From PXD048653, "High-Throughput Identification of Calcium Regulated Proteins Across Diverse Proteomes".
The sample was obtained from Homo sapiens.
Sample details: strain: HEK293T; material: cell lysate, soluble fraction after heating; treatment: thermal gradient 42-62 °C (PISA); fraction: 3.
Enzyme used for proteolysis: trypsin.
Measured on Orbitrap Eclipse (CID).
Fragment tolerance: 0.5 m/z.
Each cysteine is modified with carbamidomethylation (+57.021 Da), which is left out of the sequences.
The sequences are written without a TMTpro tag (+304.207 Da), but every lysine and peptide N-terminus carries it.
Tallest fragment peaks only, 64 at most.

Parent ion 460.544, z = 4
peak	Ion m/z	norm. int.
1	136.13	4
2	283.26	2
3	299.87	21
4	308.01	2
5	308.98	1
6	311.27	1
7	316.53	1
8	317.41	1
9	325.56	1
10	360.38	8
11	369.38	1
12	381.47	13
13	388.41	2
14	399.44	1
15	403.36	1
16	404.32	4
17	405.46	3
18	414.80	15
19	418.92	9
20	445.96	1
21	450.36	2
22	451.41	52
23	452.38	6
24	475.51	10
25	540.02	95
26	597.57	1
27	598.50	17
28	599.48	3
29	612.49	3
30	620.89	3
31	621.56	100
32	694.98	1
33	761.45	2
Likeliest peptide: KVIEYFK, secure
PTMs: only the fixed ones
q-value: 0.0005
Protein: Mini-chromosome maintenance complex-binding protein (MCMBP, Q9BTE3)
Position in protein: 31-37
Taxon: Homo sapiens
Measured neutral mass: 1838.147 Da
Residues the ladder does not order: K1-V2
Identified fragments: 451.41 y1, 598.50 y2, 299.87 y2^2, 761.45 y3, 381.47 y3^2, 418.92 b2^2, 475.51 b3^2, 540.02 b4^2, 621.56 b5^2, 612.49 b5-H2O^2, 136.13 imm. Y, 452.38 y1 isotope, 599.48 y2 isotope